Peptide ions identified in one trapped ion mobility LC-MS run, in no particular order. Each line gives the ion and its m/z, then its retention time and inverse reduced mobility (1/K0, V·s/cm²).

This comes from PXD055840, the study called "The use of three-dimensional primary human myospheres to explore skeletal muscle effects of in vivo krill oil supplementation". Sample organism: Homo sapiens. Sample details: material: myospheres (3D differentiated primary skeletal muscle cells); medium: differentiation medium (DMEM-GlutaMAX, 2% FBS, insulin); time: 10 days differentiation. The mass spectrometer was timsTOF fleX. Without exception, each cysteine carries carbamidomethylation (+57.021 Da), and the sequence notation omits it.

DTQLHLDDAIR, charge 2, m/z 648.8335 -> 1/K0 0.931, RT 23.7 min
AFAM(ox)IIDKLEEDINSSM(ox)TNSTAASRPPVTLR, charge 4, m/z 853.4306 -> 1/K0 1.031, RT 37.5 min
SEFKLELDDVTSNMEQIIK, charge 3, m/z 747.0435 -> 1/K0 0.885, RT 38.6 min
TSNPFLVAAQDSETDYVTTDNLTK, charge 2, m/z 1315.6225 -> 1/K0 1.265, RT 35.0 min
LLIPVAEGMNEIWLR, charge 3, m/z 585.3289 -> 1/K0 0.879, RT 41.9 min
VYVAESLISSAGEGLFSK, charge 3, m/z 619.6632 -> 1/K0 0.911, RT 38.4 min
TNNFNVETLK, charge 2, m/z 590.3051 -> 1/K0 0.858, RT 21.3 min
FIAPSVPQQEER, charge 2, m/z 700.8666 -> 1/K0 0.934, RT 20.8 min
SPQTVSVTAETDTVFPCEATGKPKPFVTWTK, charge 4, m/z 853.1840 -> 1/K0 1.020, RT 30.7 min
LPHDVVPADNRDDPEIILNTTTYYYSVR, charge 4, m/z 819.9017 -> 1/K0 0.935, RT 33.5 min
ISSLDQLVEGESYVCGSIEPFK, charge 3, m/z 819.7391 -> 1/K0 0.995, RT 39.2 min
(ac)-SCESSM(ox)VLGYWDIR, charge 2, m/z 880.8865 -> 1/K0 1.096, RT 38.4 min
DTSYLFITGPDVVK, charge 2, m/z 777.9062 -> 1/K0 1.009, RT 35.5 min
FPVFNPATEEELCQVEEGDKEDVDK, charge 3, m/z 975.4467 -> 1/K0 1.056, RT 33.3 min
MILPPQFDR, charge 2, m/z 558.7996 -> 1/K0 0.853, RT 30.0 min
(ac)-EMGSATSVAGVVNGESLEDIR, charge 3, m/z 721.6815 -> 1/K0 0.870, RT 32.7 min
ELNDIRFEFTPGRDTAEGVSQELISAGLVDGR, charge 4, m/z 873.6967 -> 1/K0 1.058, RT 37.6 min
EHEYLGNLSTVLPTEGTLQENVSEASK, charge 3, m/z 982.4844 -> 1/K0 1.023, RT 33.2 min
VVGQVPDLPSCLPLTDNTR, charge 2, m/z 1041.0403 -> 1/K0 1.165, RT 33.5 min
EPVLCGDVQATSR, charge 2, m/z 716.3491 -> 1/K0 0.949, RT 17.4 min
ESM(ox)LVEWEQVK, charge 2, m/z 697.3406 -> 1/K0 0.947, RT 26.8 min
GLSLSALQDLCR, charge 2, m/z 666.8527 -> 1/K0 0.979, RT 33.9 min
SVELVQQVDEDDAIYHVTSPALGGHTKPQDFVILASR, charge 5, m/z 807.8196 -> 1/K0 0.961, RT 34.2 min
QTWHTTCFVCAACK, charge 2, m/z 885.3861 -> 1/K0 1.056, RT 20.3 min
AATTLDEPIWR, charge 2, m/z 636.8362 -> 1/K0 0.939, RT 27.6 min
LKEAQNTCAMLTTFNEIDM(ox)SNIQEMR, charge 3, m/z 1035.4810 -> 1/K0 1.013, RT 33.8 min
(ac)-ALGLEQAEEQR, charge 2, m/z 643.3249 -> 1/K0 0.920, RT 27.7 min
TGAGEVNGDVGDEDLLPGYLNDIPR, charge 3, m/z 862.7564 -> 1/K0 1.042, RT 37.0 min
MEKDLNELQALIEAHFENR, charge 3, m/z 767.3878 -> 1/K0 0.979, RT 37.5 min
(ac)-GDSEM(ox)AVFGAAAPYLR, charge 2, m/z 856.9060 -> 1/K0 1.154, RT 37.8 min
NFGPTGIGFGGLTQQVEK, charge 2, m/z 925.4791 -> 1/K0 1.110, RT 33.4 min
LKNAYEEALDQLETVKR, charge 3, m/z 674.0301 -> 1/K0 0.899, RT 30.4 min
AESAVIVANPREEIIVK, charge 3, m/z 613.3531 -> 1/K0 0.883, RT 24.3 min
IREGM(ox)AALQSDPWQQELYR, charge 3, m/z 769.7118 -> 1/K0 0.893, RT 27.3 min
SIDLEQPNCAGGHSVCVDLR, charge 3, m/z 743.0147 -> 1/K0 0.887, RT 24.5 min
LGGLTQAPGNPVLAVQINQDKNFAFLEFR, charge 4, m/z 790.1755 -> 1/K0 0.989, RT 40.3 min
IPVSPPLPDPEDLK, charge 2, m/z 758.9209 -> 1/K0 1.000, RT 32.2 min
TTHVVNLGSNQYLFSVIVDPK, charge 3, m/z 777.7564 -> 1/K0 0.912, RT 35.9 min
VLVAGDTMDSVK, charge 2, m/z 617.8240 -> 1/K0 0.947, RT 20.2 min
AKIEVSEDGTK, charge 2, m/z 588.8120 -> 1/K0 0.859, RT 8.1 min
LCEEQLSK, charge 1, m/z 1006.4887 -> 1/K0 1.276, RT 14.3 min
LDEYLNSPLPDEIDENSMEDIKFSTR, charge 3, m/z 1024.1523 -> 1/K0 1.106, RT 34.7 min
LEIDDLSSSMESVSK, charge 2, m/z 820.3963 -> 1/K0 1.027, RT 30.9 min
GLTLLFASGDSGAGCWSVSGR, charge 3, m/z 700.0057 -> 1/K0 0.959, RT 37.6 min